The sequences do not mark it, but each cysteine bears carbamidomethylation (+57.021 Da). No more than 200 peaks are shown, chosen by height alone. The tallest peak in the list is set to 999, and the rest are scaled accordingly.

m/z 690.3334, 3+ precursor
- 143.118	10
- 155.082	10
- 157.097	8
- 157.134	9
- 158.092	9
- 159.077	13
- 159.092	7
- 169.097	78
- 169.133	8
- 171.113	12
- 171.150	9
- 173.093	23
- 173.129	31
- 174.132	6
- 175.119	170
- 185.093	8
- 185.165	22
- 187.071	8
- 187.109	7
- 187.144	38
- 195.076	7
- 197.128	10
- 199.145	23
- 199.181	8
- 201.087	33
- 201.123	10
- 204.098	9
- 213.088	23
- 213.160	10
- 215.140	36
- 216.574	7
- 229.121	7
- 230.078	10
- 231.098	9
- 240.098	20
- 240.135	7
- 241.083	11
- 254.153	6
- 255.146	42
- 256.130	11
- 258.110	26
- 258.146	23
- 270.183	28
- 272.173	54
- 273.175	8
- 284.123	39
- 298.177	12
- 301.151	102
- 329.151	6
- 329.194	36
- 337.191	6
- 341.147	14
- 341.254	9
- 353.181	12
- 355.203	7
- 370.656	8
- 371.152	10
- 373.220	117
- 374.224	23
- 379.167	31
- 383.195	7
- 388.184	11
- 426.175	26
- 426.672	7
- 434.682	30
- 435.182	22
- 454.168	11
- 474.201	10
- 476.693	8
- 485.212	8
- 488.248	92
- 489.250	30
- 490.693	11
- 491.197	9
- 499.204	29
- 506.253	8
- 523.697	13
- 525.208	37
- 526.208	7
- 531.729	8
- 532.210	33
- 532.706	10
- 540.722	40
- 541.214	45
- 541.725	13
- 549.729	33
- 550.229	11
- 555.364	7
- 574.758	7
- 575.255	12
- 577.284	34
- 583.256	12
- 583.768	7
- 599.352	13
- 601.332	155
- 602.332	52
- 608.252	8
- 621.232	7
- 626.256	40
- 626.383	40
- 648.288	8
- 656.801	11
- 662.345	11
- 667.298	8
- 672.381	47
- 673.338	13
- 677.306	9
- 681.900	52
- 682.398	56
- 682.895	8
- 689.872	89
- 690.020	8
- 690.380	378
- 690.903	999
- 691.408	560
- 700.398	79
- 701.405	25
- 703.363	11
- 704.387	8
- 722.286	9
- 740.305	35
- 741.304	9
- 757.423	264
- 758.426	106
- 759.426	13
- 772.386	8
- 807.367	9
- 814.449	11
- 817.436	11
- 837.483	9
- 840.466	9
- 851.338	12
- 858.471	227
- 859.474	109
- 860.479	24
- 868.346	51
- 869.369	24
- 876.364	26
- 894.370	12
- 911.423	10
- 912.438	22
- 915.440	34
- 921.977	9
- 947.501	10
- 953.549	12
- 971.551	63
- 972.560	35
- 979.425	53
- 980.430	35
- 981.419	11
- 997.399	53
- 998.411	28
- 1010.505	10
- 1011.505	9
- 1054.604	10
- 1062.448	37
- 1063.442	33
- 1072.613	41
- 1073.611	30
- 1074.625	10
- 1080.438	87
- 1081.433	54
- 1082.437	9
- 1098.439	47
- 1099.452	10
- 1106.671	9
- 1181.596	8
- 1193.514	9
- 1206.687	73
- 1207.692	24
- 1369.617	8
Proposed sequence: DNSHATNQETLTGVLDTPR
Assignment confidence: high
Mods: none
Formula: C84H137N27O34
Precursor error: -1.8 ppm
Explained intensity: 45%
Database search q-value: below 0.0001
From protein: Protein-L-isoaspartate O-methyltransferase (pcm, Q0RMA8)
Location: 251-269
Observed mass: 2067.978 Da
Residues whose order the peaks leave open: D1-N2, S3-H4
Assignments: 175.119 y_1; 272.173 y_2; 373.220 y_3; 488.248 y_4; 601.332 y_5; 700.398 y_6; 757.423 y_7; 858.471 y_8; 971.551 y_9; 1072.613 y_10; 230.078 b_2; 454.168 b_4; 525.208 b_5; 626.256 b_6; 740.305 b_7; 370.656 b_7^2; 434.682 b_8^2; 997.399 b_9; 499.204 b_9^2; 1098.439 b_10; 549.729 b_10^2; 656.801 b_12^2; 1369.617 b_13; 158.092 y_1-NH3; 255.146 y_2-NH3; 682.398 y_6-H2O; 840.466 y_8-H2O; 953.549 y_9-H2O; 1054.604 y_10-H2O; 608.252 b_6-H2O; 722.286 b_7-H2O; 851.338 b_8-NH3; 426.175 b_8-NH3^2; 490.693 b_9-NH3^2; 1080.438 b_10-H2O; 540.722 b_10-H2O^2; 541.214 b_10-NH3^2; 1193.514 b_11-H2O; 648.288 b_12-NH3^2; 155.082 internal-AT-H2O; 157.097 internal-GV; 159.077 internal-TG; 173.093 internal-AT; 185.165 internal-VL-CO; 187.144 internal-TL-CO; 197.128 internal-TL-H2O; 201.123 internal-LD-CO; 213.088 internal-ET-H2O; 213.160 internal-VL; 215.140 internal-TL; 229.121 internal-LD; 231.098 internal-ET; 240.098 internal-QE-H2O; 240.135 internal-TGV-H2O; 258.110 internal-QE; 258.146 internal-TGV; 270.183 internal-GVL; 273.175 y_2 isotope; 374.224 y_3 isotope; 426.672 b_8-NH3^2 isotope; 435.182 b_8^2 isotope; 489.250 y_4 isotope; 491.197 b_9-NH3^2 isotope; 526.208 b_5 isotope; 550.229 b_10^2 isotope; 602.332 y_5 isotope; 701.405 y_6 isotope; 741.304 b_7 isotope; 758.426 y_7 isotope; 759.426 y_7 2nd isotope; 859.474 y_8 isotope; 860.479 y_8 2nd isotope; 972.560 y_9 isotope; 998.411 b_9 isotope; 1073.611 y_10 isotope; 1081.433 b_10-H2O isotope; 1082.437 b_10-H2O 2nd isotope; 1099.452 b_10 isotope

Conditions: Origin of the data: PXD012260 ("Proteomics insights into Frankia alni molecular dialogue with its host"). The sample was prepared from Frankia alni ACN14a. The sample: strain: ACN14a. Digest: trypsin. Instrument used: Q Exactive.